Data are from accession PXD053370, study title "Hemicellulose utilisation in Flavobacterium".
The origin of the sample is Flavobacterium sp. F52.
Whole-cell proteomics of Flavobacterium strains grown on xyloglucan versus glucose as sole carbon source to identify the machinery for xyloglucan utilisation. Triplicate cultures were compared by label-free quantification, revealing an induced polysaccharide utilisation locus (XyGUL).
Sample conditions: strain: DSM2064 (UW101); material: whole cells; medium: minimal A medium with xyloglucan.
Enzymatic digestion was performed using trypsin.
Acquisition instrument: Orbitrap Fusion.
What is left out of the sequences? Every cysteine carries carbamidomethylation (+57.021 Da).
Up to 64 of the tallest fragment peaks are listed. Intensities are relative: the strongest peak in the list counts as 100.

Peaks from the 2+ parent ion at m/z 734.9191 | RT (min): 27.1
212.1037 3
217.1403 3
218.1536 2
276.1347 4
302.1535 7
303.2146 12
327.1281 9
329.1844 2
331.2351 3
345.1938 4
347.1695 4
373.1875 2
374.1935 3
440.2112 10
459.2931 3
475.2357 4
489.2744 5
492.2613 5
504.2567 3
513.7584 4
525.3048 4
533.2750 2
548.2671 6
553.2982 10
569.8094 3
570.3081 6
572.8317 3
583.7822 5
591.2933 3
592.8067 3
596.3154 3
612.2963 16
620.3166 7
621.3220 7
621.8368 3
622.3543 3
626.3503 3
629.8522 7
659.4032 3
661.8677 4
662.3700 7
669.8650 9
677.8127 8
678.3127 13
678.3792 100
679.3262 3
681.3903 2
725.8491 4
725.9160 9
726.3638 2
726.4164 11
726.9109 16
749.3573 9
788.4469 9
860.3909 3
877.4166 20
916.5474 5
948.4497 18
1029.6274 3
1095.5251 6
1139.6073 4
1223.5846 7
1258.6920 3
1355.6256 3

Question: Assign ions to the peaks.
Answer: y12 2+ (678.3792), p-NH3 2+ (726.4164), b4 (440.2112), b5 (553.2982), internal PND (327.1281), y12-NH3 2+ (669.8650), p-H2O 2+ (725.9160), y7 (788.4469), y11 2+ (629.8522), b12 2+ isotope (662.3700), y8 (916.5474), b12 2+ (661.8677), a5 (525.3048), y10 2+ (572.8317), y11 (1258.6920), b11 2+ (626.3503), y4 (459.2931), internal PN (212.1037), y3 (331.2351), y6 (659.4032), b10 2+ (569.8094), y9 (1029.6274), internal SIQ (329.1844), b6 (681.3903), y2 (218.1536)

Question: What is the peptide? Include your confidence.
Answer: IPNDLKESIQLAK - secure

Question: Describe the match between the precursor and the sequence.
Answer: Since the calculated m/z is 734.9221, the error works out to -4.1 ppm.

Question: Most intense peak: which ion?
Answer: m/z 678.3792 is identified as y12 2+, representing the last 12 residues (PNDLKESIQLAK), charge 2+.

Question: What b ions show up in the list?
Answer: b4, b5, b6, b10, b11 and b12.

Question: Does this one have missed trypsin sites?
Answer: Missed after K6; count 1.